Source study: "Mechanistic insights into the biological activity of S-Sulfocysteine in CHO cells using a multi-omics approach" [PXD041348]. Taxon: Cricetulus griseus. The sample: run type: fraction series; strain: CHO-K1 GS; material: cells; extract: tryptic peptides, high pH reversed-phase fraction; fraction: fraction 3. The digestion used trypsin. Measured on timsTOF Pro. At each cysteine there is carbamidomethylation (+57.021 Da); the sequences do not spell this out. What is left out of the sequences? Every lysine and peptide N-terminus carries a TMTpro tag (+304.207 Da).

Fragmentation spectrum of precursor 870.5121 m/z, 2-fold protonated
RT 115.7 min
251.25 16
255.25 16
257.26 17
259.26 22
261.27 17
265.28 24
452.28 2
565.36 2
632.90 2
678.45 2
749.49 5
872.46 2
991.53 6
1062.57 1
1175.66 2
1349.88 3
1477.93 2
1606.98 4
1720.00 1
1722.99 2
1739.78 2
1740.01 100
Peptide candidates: {"FILAPAKQED": "good"}
Mods: only the fixed ones
Molecular formula: C68[13C]14H132N14[15N]4O22
Calculated mass: 1739.0115 Da
Cleavages seen: 7 of 9
Specificity: one end was not made by the enzyme
Order not shown by the fragments: P5-K7
Assignments: 452.28 b1, 565.36 b2, 678.45 b3, 749.49 b4, 991.53 y6, 1062.57 y7, 1175.66 y8, 1349.88 b7, 1477.93 b8, 1606.98 b9, 1740.01 parent